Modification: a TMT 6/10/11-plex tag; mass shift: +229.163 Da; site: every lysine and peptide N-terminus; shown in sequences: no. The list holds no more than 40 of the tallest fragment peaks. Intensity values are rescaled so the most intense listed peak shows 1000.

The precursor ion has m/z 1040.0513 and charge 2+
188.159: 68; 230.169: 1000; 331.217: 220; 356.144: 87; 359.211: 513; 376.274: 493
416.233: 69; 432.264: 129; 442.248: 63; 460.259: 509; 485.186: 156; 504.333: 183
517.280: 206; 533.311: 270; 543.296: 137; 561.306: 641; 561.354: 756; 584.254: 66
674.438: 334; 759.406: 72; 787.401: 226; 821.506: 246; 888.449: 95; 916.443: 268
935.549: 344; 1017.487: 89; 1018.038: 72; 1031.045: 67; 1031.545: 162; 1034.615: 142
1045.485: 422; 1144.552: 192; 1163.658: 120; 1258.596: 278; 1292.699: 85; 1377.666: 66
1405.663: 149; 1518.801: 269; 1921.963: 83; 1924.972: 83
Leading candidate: ETTPEEEVNFLGQK [almost certain]
Mass error: -2.7 ppm
Matched intensity: 94%
Bond coverage: 12 of 13
From protein: Cytochrome P450 4d2 (Cyp4d2, Q27589)
Taxon: Drosophila melanogaster
Residues the ladder does not order: P4-E5
Annotated peaks:
188.159: 68 ?; 230.169: 1000 intact tag; 331.217: 220 a1+; 356.144: 87 internal PEE; 359.211: 513 b1+; 376.274: 493 y1+
416.233: 69 ?; 432.264: 129 a2+; 442.248: 63 b2-H2O+; 460.259: 509 b2+; 485.186: 156 internal PEEE; 504.333: 183 y2+
517.280: 206 ?; 533.311: 270 a3+; 543.296: 137 b3-H2O+; 561.306: 641 b3+; 561.354: 756 y3+; 584.254: 66 internal PEEEV
674.438: 334 y4+; 759.406: 72 a5+; 787.401: 226 b5+; 821.506: 246 y5+; 888.449: 95 a6+; 916.443: 268 b6+
935.549: 344 y6+; 1017.487: 89 a7+; 1018.038: 72 ?; 1031.045: 67 precursor-H2O++; 1031.545: 162 precursor-NH3++; 1034.615: 142 y7+
1045.485: 422 b7+; 1144.552: 192 b8+; 1163.658: 120 y8+; 1258.596: 278 b9+; 1292.699: 85 y9+; 1377.666: 66 a10+
1405.663: 149 b10+; 1518.801: 269 y11+; 1921.963: 83 ?; 1924.972: 83 ?

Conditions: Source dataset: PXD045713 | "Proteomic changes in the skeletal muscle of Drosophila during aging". The sample was taken from Drosophila melanogaster. The sample: run type: fraction series; strain: w1118; material: thorax (skeletal muscle), male; mixed conditions: age 1 week and 8 weeks; fraction: 4. Digested with trypsin. Data were collected with HCD fragmentation on Orbitrap Fusion.